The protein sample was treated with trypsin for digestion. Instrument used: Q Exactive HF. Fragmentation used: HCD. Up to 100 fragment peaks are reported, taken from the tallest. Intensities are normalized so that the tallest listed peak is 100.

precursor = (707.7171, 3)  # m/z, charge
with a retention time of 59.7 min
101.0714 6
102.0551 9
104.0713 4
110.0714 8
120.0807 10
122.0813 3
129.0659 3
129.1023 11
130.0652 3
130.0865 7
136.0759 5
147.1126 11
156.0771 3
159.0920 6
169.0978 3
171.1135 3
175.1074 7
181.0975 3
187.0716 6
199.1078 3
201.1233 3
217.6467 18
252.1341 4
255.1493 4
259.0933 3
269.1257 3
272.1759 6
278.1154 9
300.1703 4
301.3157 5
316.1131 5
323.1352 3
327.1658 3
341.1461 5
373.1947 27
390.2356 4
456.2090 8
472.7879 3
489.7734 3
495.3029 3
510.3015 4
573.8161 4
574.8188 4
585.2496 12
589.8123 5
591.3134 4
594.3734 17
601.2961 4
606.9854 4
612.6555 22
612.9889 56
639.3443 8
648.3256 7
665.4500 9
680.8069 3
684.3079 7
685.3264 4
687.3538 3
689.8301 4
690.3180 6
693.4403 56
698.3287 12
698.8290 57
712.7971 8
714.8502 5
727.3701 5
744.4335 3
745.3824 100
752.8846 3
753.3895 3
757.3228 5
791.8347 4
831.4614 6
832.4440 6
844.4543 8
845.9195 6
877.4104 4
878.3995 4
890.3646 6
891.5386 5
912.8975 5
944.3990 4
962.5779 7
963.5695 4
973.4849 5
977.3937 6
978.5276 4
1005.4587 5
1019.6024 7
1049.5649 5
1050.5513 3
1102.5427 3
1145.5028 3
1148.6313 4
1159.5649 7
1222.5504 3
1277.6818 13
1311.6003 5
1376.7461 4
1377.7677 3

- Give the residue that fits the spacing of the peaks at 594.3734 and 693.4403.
  For a gap of 99.0669, the match is valine (V), with residue mass 99.0684.

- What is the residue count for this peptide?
  Residues: 22.

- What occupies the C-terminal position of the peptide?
  Lysine, symbol K.

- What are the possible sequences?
  ARGPIVVPTAGEEVPGNSGSVK (confidence 0.99)

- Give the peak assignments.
  E immonium = 102.0551 | y1-H2O = 129.1023 | y1-NH3 = 130.0865 | y1 = 147.1126 | internal PGN = 269.1257 | internal GEE = 316.1131 | internal PTAG = 327.1658 | y8++ = 373.1947 | y4 = 390.2356 | internal PTAGE = 456.2090 | b10-H2O++ = 472.7879 | b5 = 495.3029 | b11++ = 510.3015 | b12++ = 574.8188 | internal PTAGEE = 585.2496 | y6 = 591.3134 | b6 = 594.3734 | b13++ = 639.3443 | y7 = 648.3256 | b7 = 693.4403 | y15++ = 714.8502 | y8-H2O = 727.3701 | y8 = 745.3824 | y9 = 844.4543 | b9 = 891.5386 | b10 = 962.5779 | y10 = 973.4849 | b11 = 1019.6024 | y11 = 1102.5427 | b12 = 1148.6313 | y12 = 1159.5649 | b13 = 1277.6818 | b14 = 1376.7461

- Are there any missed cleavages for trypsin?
  Cleavage was missed after R2, for a total of 1.